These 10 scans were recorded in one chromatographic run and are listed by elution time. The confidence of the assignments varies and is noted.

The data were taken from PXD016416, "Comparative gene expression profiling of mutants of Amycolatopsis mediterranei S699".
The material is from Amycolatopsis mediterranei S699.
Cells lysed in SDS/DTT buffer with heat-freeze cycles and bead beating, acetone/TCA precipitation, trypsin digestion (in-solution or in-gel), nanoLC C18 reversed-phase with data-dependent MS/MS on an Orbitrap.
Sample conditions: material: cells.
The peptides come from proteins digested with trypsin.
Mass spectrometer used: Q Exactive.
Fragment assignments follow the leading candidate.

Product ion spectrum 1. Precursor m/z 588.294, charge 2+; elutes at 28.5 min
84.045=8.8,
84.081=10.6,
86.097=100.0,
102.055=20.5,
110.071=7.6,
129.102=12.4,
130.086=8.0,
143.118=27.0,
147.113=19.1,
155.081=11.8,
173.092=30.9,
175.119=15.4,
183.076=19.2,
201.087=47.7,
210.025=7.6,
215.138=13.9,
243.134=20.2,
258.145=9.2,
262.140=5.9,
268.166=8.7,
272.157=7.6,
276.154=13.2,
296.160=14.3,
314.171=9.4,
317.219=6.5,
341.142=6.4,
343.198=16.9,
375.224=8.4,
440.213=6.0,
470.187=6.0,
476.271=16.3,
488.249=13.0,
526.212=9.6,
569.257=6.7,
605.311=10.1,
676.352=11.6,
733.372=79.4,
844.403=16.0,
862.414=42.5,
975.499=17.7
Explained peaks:
147.113,y1
276.154,y2
375.224,y3
476.271,y4
605.311,y5
676.352,y6
733.372,y7
862.414,y8
975.499,y9
488.249,y9^2+
201.087,b2
314.171,b3
129.102,y1-18
130.086,y1-17
258.145,y2-18
844.403,y8-18
183.076,b2-18
296.160,b3-18
102.055,a1
173.092,a2
215.138,internal LE-28
243.134,internal LE
84.045,immonium E-18
84.081,immonium K-17
86.097,immonium L/I
Top candidate: EALEGAETVEK
Estimated probability: 99%
Formula: C49H82N12O21
Protein's organism: Amycolatopsis mediterranei
Termini: one end was not made by the enzyme
Order not shown by the fragments: E1-A2

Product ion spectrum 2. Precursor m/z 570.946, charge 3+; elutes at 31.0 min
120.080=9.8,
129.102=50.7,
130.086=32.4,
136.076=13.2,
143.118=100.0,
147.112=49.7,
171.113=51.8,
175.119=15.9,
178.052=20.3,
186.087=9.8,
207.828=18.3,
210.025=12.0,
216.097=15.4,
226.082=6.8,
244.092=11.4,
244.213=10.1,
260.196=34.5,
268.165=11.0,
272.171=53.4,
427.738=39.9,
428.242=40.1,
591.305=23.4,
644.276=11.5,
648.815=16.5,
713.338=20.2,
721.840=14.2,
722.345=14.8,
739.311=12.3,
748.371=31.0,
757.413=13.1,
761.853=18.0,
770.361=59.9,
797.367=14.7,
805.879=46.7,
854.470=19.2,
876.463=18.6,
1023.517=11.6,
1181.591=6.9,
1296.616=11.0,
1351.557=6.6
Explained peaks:
147.112,y1
260.196,y2
748.371,y6
876.463,y7
1181.591,y10
591.305,y10^2+
1296.616,y11
648.815,y11^2+
713.338,y12^2+
770.361,y13^2+
805.879,y14^2+
171.113,b2
129.102,y1-18
130.086,y1-17
761.853,y13-17^2+
797.367,y14-17^2+
143.118,a2
186.087,internal AN
216.097,internal NE-28
226.082,internal NE-18
244.092,internal NE
120.080,immonium F
Top candidate: VANEDGTFKTEEEIK picked at isotope +1
Estimated probability: 99%
Formula: C73H116N18O29
Protein's organism: Amycolatopsis mediterranei
Order not shown by the fragments: G6-F8, T10-E13

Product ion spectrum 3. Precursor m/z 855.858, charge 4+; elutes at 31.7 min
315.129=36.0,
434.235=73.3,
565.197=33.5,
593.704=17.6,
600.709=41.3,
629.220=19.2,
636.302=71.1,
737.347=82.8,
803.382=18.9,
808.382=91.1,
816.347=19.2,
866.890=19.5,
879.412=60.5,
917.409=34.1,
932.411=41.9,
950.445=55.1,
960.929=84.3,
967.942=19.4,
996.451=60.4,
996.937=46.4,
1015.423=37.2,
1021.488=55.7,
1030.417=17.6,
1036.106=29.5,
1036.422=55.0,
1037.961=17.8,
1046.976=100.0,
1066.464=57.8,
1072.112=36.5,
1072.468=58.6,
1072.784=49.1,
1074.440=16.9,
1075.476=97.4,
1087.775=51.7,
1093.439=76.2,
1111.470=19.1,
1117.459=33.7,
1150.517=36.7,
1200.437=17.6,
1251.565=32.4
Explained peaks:
434.235,y4
636.302,y6
737.347,y7
808.382,y8
879.412,y9
950.445,y10
1021.488,y11
1150.517,y12
1251.565,y13
866.890,y17^2+
917.409,y18^2+
960.929,y19^2+
996.451,y20^2+
1046.976,y21^2+
1075.476,y22^2+
1036.106,y32^3+
1074.440,y33^3+
1093.439,y34^3+
315.129,b4
565.197,b12^2+
1200.437,b13
600.709,b13^2+
1037.961,y21-18^2+
1066.464,y22-18^2+
Top candidate: AAGDGDDDHAGM(ox)AAGTASTTGEH(cam)TEAAAATSDSTAR
Estimated probability: 45%
Competing matches: AAGDGDDDHAGM(ox)AAGTASTTGE(cam)HTEAAAATSDSTAR (confidence 25%)
Too few site-determining ions to place the modification firmly.

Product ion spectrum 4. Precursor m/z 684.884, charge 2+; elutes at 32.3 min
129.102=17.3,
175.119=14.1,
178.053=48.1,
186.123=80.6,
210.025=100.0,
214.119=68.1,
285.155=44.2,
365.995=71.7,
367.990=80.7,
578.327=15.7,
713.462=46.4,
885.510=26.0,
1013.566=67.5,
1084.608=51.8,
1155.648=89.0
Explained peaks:
175.119,y1
713.462,y6
885.510,y7
1013.566,y9
1084.608,y10
1155.648,y11
578.327,y11^2+
214.119,b2
285.155,b3
186.123,a2
Top candidate: NVAAGAD(cam)PISLKR
Estimated probability: 75%

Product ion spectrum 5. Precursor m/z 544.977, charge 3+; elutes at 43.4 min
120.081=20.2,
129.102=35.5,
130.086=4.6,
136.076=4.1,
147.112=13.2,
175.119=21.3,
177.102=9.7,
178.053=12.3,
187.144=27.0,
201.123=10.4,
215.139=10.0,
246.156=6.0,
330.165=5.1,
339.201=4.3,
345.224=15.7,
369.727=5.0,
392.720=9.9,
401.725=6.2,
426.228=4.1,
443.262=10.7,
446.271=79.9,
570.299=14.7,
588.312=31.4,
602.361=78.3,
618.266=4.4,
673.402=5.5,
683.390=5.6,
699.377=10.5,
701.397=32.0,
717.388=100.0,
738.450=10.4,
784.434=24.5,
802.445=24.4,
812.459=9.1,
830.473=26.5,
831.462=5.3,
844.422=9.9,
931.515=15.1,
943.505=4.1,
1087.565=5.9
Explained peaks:
175.119,y1
246.156,y2
345.224,y3
446.271,y4
602.361,y6
717.388,y7
830.473,y8
931.515,y9
588.312,b6
701.397,b7
802.445,b8
401.725,b8^2+
699.377,y7-18
812.459,y8-18
570.299,b6-18
683.390,b7-18
784.434,b8-18
392.720,b8-18^2+
673.402,a7
187.144,internal TI-28
201.123,internal VT
215.139,internal TI
330.165,internal TLD
120.081,immonium F
Top candidate: KFGGPTITLDGVTVAR picked at isotope +1
Estimated probability: 99%
Formula: C73H122N20O22
Protein's organism: Amycolatopsis mediterranei
Order not shown by the fragments: K1-T6, G11-V12

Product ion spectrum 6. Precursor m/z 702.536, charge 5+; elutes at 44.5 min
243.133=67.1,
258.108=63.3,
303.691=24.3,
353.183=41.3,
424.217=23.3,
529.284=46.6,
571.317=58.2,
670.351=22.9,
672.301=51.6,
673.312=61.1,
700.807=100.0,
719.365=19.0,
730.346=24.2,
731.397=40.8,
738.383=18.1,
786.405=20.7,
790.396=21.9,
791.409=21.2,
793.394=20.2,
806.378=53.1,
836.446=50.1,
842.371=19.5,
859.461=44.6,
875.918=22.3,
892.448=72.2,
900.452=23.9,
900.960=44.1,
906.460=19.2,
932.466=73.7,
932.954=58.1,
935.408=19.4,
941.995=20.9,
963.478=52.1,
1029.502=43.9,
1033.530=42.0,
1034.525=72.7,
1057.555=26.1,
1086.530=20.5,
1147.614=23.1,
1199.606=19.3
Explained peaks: none made
Top candidate: none found

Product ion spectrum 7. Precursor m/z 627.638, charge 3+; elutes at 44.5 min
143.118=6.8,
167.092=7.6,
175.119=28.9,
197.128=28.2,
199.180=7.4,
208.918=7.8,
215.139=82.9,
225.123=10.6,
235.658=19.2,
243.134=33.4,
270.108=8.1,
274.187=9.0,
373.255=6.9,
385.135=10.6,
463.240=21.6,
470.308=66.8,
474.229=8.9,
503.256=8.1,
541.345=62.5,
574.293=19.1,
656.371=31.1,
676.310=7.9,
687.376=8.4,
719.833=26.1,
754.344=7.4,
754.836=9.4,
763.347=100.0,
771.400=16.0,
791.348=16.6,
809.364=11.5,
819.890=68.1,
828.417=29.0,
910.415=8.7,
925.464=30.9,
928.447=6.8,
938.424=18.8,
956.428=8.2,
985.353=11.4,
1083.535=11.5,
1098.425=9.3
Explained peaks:
175.119,y1
274.187,y2
373.255,y3
470.308,y4
235.658,y4^2+
541.345,y5
656.371,y6
771.400,y7
828.417,y8
925.464,y9
463.240,y9^2+
676.310,y12^2+
719.833,y13^2+
763.347,y14^2+
819.890,y15^2+
243.134,b2
809.364,b7
956.428,b8
754.344,y14-18^2+
754.836,y14-17^2+
225.123,b2-18
791.348,b7-18
938.424,b8-18
215.139,a2
197.128,internal PV
270.108,internal PGD
385.135,internal PGDD
Top candidate: ELLSSQEFPGDDAPVVR + a sodium ion in place of a proton (+21.982 Da) (site open)
Estimated probability: 90%
Protein's organism: Amycolatopsis mediterranei

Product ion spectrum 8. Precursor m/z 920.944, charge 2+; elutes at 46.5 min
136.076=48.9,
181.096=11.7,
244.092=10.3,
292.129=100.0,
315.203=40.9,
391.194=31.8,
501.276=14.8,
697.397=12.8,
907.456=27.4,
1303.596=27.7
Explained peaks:
315.203,y3
501.276,y4
697.397,y6
292.129,b2
391.194,b3
136.076,immonium Y
Top candidate: YQVFSDTAAC(cam)PVWPAK picked at isotope +1
Estimated probability: 90%
Formula: C85H122N20O24S
Protein's organism: Amycolatopsis mediterranei
Order not shown by the fragments: Y1-Q2, F4-C10, P11-V12, P14-K16

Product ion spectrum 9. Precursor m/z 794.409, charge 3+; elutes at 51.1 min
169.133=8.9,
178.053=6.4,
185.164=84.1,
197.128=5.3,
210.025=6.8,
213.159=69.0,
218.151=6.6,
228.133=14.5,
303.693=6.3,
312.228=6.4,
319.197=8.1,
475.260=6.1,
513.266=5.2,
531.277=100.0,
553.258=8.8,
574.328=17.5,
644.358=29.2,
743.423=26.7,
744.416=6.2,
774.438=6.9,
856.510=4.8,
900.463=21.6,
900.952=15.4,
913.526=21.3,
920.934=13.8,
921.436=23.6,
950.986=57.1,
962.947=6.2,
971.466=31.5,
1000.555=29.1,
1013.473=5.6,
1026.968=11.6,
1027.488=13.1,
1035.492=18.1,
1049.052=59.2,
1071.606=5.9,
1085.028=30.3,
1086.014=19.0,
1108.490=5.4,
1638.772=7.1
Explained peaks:
218.151,y2
319.197,y3
531.277,y5
644.358,y6
743.423,y7
856.510,y8
913.526,y9
1000.555,y10
1071.606,y11
920.934,y18^2+
971.466,y19^2+
1035.492,y20^2+
1085.028,y21^2+
213.159,b2
312.228,b3
1638.772,b16
513.266,y5-18
962.947,y19-17^2+
1026.968,y20-17^2+
185.164,a2
228.133,internal VQ
921.436,y18^2+ M+1
Top candidate: IVVQTSEAEETTASGLVIPDTAK, carrying a sodium ion in place of a proton (+21.982 Da) at an undetermined site
Estimated probability: 90%
Protein's organism: Amycolatopsis mediterranei

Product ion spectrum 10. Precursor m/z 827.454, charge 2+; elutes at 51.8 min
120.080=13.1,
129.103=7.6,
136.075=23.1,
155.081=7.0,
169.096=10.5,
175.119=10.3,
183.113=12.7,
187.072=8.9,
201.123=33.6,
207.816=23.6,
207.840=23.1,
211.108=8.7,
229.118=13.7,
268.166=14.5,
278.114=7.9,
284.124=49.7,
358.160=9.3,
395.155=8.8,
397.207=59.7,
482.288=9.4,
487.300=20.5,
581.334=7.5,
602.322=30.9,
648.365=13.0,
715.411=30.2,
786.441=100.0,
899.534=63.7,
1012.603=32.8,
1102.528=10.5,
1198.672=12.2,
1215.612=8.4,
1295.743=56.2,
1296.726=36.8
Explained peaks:
175.119,y1
487.300,y5
602.322,y6
715.411,y7
786.441,y8
899.534,y9
1012.603,y10
1198.672,y12
1295.743,y13
648.365,y13^2+
229.118,b2
358.160,b3
211.108,b2-18
201.123,a2
155.081,internal PG
187.072,internal GE
284.124,internal EPG
397.207,internal PGEL
Top candidate: EVEPGELIAIDAAGLR picked at isotope +1
Estimated probability: 90%
Formula: C72H121N19O25
Protein's organism: Amycolatopsis mediterranei
Order not shown by the fragments: E1-V2, G5-E6, A12-L15